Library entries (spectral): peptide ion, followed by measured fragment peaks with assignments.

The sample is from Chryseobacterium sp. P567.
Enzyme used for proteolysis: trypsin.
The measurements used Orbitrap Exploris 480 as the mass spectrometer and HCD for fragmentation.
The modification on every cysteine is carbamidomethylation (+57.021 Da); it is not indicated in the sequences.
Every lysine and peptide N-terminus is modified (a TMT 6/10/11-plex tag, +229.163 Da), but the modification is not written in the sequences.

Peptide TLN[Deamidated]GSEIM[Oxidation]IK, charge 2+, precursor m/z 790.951
* 758.9534 ... 999 prec-CH4SO++
* 559.3295 ... 181 b3+
* 230.1705 ... 158 whole tag
* 958.5773 ... 122 y7-CH4SO+
* 376.2763 ... 109 y1+
* 202.0779 ... 95
* 1359.7761 ... 87
* 832.4248 ... 68 b6+
* 917.5140 ... 66 a7+
* 331.2181 ... 61 b1+
* 945.5089 ... 56 b7+
* 572.3979 ... 54 y3-CH4SO+
* 110.0712 ... 51
* 749.9490 ... 50
* 1358.7732 ... 49
* 489.3607 ... 44 y2+
* 1073.6061 ... 43 y8-CH4SO+
* 444.3027 ... 43 b2+
* 730.9226 ... 42
* 1028.5466 ... 42 b8-CH4SO+
* 783.4420 ... 41
* 1022.5749 ... 36 y7+
* 867.4432 ... 34
* 1423.7714 ... 33
* 1186.6903 ... 33 y9-CH4SO+
* 1087.6199 ... 29
* 1141.6322 ... 27 b9-CH4SO+
* 781.9483 ... 26 prec-H2O++
* 1132.5619 ... 25
* 685.4814 ... 24 y4-CH4SO+
* 1287.7415 ... 22
* 703.3802 ... 22 b5+
* 303.2232 ... 21 a1+
* 525.1946 ... 21
* 175.1190 ... 20
* 1004.4986 ... 20
* 313.1144 ... 18
* 1092.5439 ... 18 b8+
* 176.1600 ... 17
* 796.4070 ... 16
* 502.7538 ... 16
* 1422.7806 ... 16
* 667.3640 ... 15
* 273.2132 ... 15
* 804.4277 ... 15 a6+
* 708.9263 ... 14
* 736.9435 ... 14
* 360.2567 ... 14
* 195.0769 ... 14
* 675.3866 ... 14 a5+
* 644.8265 ... 13
* 416.3082 ... 13 a2+
* 301.2452 ... 12
* 758.4524 ... 12
* 175.1573 ... 12
* 1341.7480 ... 12
* 288.2373 ... 12
* 287.1932 ... 12
* 814.5229 ... 12 y5-CH4SO+
* 1288.6555 ... 11
* 173.1507 ... 11
* 1401.7307 ... 11
* 284.1409 ... 11
* 1205.6277 ... 11 b9+
* 256.1463 ... 11
* 248.1820 ... 11
* 427.1949 ... 10
* 542.2217 ... 10
Estimated confidence: 99%

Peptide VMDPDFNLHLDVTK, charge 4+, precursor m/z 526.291
* 575.3054 ... 999 b3+
* 376.2755 ... 464 y1+
* 110.0710 ... 409 imm H
* 120.0805 ... 401 imm F
* 691.4178 ... 361 y4+
* 477.3235 ... 339 y2+
* 329.2383 ... 304 b1+
* 804.5009 ... 295 y5+
* 230.1701 ... 248 whole tag
* 460.2790 ... 231 b2+
* 787.3834 ... 188 b5+
* 576.3916 ... 183 y3+
* 473.3282 ... 181
* 202.0775 ... 171
* 471.2843 ... 160 y6++
* 136.0755 ... 152
* 213.0867 ... 143 internal DP
* 251.1499 ... 112 internal LH
* 941.5599 ... 96 y6+
* 301.2432 ... 90 a1+
* 658.3806 ... 79 y9++
* 489.3597 ... 73
* 223.1550 ... 65 internal LH-CO
* 237.1677 ... 64
* 185.0919 ... 61 internal DP-CO
* 262.1185 ... 60 internal FN
* 366.1761 ... 54 internal HLD
* 608.3036 ... 53
* 626.3126 ... 52
* 763.8788 ... 51 b11++
* 715.8954 ... 49 y10++
* 512.2598 ... 48 internal FNLH
* 365.1933 ... 44 internal NLH
* 473.2907 ... 43
* 503.3218 ... 42
* 312.1555 ... 40
* 740.3724 ... 40
* 584.8451 ... 38 y8++
* 560.3969 ... 38
* 348.1655 ... 37
* 574.3037 ... 37
* 490.3194 ... 35
* 1161.5757 ... 33 b8+
* 377.1457 ... 33 internal DFN
* 484.2665 ... 31
* 673.4070 ... 30 y4-H2O+
* 724.3423 ... 29 internal PDFNLH
* 474.1978 ... 28 internal PDFN
* 462.2811 ... 28 y6-H2O++
* 1048.4948 ... 26 b7+
* 786.4919 ... 26 y5-H2O+
* 411.2237 ... 25
* 529.2997 ... 25
* 372.2799 ... 25
* 587.2817 ... 24 internal PDFNL
* 239.1649 ... 24 y2++
* 234.1233 ... 24 internal FN-CO
* 432.2840 ... 24 a2+
* 814.4816 ... 23
* 625.3453 ... 23
* 411.7355 ... 23
* 476.7302 ... 23
* 364.2328 ... 22 internal LHL
* 807.4421 ... 22
* 952.4539 ... 22
* 362.6750 ... 21
* 627.2823 ... 21
* 348.6759 ... 21
* 725.3558 ... 21
* 263.1021 ... 21 internal DF
* 199.1803 ... 20
* 934.4501 ... 20 b6+
* 599.2920 ... 20
* 235.1072 ... 20 internal DF-CO
* 433.2964 ... 19
* 544.3639 ... 19
* 754.8734 ... 19 b11-H2O++
* 167.0813 ... 19
* 825.4323 ... 19
* 173.1494 ... 18
* 347.1820 ... 18
* 715.4080 ... 18
* 824.4332 ... 17
* 803.4991 ... 17
* 694.3610 ... 17
* 764.9197 ... 17
* 416.2660 ... 16
* 383.2286 ... 16
* 157.1252 ... 16
* 707.4310 ... 16
* 689.4392 ... 16
* 250.1180 ... 16
* 456.1877 ... 16
* 200.1389 ... 16
* 479.2606 ... 16 internal LHLD
* 166.0610 ... 16
* 375.2726 ... 16
* 649.8212 ... 16 b9++
* 197.1281 ... 15
* 314.1918 ... 15
Estimated confidence: 99%